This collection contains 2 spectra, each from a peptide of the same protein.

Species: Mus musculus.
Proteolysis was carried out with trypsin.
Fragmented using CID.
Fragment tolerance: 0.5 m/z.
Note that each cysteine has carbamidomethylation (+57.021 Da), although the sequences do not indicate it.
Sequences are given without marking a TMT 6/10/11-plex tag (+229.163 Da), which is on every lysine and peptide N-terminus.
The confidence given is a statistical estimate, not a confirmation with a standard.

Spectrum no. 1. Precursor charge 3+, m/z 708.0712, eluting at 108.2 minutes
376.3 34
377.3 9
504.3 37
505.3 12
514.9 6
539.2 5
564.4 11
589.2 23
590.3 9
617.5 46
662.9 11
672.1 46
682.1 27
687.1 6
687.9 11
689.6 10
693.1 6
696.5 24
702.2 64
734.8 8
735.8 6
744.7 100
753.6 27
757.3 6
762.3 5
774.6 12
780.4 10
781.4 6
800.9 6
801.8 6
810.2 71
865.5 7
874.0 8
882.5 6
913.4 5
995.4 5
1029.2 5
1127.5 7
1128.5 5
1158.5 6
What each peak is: y1+ at 376.3, y2+ at 504.3, y3+ at 617.5, y4+ at 780.4, y6+ at 995.4, b3+ at 589.2, b7+ at 913.4, b8++ at 514.9, b9+ at 1127.5, b9++ at 564.4, b11++ at 672.1, b12++ at 753.6, b13++ at 810.2, b11-H2O++ at 662.9, b13-H2O++ at 800.9, prec-H2O+++ at 702.2, y1+ M+1 at 377.3, y2+ M+1 at 505.3, b3+ M+1 at 590.3, y4+ M+1 at 781.4, b9+ M+1 at 1128.5
Peptide call: M(ox)VIPGGIDVNTYLQK
Reliability: 95%

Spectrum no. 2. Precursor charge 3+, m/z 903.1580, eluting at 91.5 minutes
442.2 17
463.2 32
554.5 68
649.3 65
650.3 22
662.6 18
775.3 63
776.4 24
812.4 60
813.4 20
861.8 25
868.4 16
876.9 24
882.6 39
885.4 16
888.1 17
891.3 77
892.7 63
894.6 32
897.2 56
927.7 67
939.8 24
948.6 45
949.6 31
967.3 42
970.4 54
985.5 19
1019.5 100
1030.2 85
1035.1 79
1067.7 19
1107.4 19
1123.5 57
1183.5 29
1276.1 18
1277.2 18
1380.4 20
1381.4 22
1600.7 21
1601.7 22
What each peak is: y2+ at 463.2, y3+ at 649.3, y4+ at 812.4, y7+ at 1107.4, y7++ at 554.5, y9++ at 662.6, y10+ at 1380.4, y14++ at 861.8, y16++ at 967.3, y20++ at 1183.5, b2+ at 442.2, b5+ at 775.3, b7+ at 985.5, b14+ at 1600.7, b17++ at 948.6, b18++ at 1030.2, b19++ at 1123.5, b17-H2O++ or b17-NH3++ at 939.8, prec-H2O+++ at 897.2, y3+ M+1 at 650.3, b5+ M+1 at 776.4, y4+ M+1 at 813.4, b14+ M+1 at 1601.7
Peptide call: LVFGEPIAASLGTDGTHYWSK
Reliability: 99%

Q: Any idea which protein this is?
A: Dihydropyrimidinase-related protein 1 (Crmp1, P97427).

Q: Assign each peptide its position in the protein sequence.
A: MVIPGGIDVNTYLQK (64-78), LVFGEPIAASLGTDGTHYWSK (273-293).

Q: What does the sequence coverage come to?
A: 36 of 572 residues (6%).